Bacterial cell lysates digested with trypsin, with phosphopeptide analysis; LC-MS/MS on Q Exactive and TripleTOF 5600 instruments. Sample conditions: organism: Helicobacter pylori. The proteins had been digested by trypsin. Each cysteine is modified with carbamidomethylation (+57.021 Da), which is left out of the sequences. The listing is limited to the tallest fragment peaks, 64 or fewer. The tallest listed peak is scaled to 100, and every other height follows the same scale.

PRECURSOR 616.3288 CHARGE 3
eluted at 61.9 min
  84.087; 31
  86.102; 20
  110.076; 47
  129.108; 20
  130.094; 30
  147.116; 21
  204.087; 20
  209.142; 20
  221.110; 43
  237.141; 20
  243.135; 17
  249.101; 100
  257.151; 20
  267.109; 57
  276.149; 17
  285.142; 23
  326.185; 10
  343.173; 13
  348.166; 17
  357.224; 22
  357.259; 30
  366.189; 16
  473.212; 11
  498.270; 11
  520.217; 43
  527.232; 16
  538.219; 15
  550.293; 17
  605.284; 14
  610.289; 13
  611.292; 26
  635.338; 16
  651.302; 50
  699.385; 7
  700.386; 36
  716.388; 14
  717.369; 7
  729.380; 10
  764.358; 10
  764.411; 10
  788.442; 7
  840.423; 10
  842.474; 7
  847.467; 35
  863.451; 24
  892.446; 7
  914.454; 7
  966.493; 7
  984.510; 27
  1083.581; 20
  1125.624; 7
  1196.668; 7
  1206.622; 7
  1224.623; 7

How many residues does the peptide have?
The peptide has 17 residues.

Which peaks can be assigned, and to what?
147.12 -> y1 +K, 357.26 -> y3 +PL, 700.39 -> y7, 847.47 -> y8 +F, 984.51 -> y9 +H, 1083.58 -> y10 +V, 1196.67 -> y11 +I, 267.11 -> b2 +EH, 366.19 -> b3 +V, 538.22 -> b5 +DG, 651.30 -> b6 +I, 764.41 -> b7 +I, 863.45 -> b8 +V, 966.49 -> y9-H2O, 249.10 -> b2-H2O, 348.17 -> b3-H2O, 520.22 -> b5-H2O

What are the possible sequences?
EHVDGIIVHFGGQTPLK
Conf.: 0.99
Not ruled out: none in contention

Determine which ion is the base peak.
You are looking at b2-H2O at m/z 249.101, which corresponds to the first 2 residues (EH), charge 1+ after loss of water.

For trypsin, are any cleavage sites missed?
No.